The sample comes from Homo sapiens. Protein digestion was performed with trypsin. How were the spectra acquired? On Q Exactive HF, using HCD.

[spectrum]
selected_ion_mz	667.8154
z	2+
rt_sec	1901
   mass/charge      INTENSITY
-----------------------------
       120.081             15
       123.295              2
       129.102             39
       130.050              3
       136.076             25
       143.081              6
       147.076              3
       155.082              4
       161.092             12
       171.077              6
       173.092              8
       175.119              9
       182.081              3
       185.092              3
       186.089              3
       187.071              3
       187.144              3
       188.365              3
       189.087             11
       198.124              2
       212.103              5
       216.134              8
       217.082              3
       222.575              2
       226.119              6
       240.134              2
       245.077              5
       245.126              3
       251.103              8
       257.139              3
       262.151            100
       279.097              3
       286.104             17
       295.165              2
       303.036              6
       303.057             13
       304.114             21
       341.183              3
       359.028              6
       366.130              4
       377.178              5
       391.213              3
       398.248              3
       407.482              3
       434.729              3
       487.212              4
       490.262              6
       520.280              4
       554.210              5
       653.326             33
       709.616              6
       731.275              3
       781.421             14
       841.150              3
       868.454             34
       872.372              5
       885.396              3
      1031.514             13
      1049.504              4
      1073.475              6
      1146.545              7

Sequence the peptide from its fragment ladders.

From precursor m/z 667.8154 and charge 2+, the neutral mass comes to 1333.616 Da.

y ions, from the C-terminus, starting at water plus a proton (19.018):
y1 175.119: +156.101 = R
y2 262.151: +87.032 = S
y3 377.178: +115.027 = D
y4 490.262: +113.084 = L/I
y5 653.326: +163.064 = Y
y6 781.421: +128.095 = K
y7 868.454: +87.033 = S
y8 1031.514: +163.060 = Y
y9 1146.545: +115.031 = D
MH+ minus the last y ion: 188.08 = maybe G + M, or S + T; order not shown

Stepping through the b ions from the N-terminus, beginning from a proton (1.007):
b2 189.087: +188.080 = maybe G + M, or S + T; order not shown
b3 304.114: +115.027 = D
b5 554.210: +250.096 = maybe C + F, or S + Y; order not shown
b(n) 1073.475: +519.265 = residues not identified by this step
End of the b ladder to MH+ - H2O: 243.14 = maybe D + K, or R + S; order not shown

That gives [gap 188.080]DYSKYLDSR; these steps do not settle the rest. Any L could be I.

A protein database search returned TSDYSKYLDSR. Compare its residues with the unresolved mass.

188.080 Da is TS, whose residues add up to 188.080.
Peptide mass: 1333.615 Da (calculated).

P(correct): 99%
Peaks accounted for: 175.119 y1, 262.151 y2, 377.178 y3, 490.262 y4, 653.326 y5, 781.421 y6, 391.213 y6++, 868.454 y7, 434.729 y7++, 1031.514 y8, 1146.545 y9, 189.087 b2, 304.114 b3, 554.210 b5, 1073.475 b9, 245.126 y2-NH3, 171.077 b2-H2O, 286.104 b3-H2O, 161.092 a2, 198.124 SK-H2O internal, 216.134 SK internal, 251.103 YS internal, 279.097 DY internal, 366.130 SDY internal, 520.280 KYLD internal, 136.076 Y immonium